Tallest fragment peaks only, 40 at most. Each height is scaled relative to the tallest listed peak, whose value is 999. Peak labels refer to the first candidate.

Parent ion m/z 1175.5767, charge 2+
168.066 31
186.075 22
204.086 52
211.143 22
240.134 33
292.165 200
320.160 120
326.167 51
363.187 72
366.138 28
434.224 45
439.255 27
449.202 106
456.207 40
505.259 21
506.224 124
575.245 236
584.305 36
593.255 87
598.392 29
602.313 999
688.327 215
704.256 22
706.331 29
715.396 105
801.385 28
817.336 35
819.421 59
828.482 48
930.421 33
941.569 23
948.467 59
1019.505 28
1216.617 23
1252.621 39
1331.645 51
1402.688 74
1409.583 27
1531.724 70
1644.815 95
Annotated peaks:
211.143 → int. IP
240.134 → int. PAA
292.165 → a2
320.160 → b2
363.187 → y3
434.224 → y4
449.202 → b3
456.207 → int. PAASE
505.259 → y5
506.224 → b4
575.245 → b5-H2O
584.305 → y6-H2O
593.255 → b5
602.313 → y6
688.327 → b6-H2O
706.331 → b6
715.396 → y7
819.421 → b7
828.482 → y8
941.569 → y9
948.467 → b8
1019.505 → b9
1216.617 → y11
1331.645 → y12
1402.688 → y13
1409.583 → b12
1531.724 → y14
1644.815 → y15
Ranking:
- (cam)-VYEGSILEADC(cam)DILIPAASEK, likely
Precursor neutral mass: 2349.139 Da

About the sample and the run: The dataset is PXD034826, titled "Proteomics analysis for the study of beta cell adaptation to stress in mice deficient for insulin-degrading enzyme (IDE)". The biological source of the sample is Mus musculus. Sample conditions: strain: NOD; material: pancreatic islets. The proteins were cleaved with trypsin. Instrument | timsTOF. These are deconvoluted peaks, so an ion of higher charge, the precursor included, can appear at its 1+ m/z.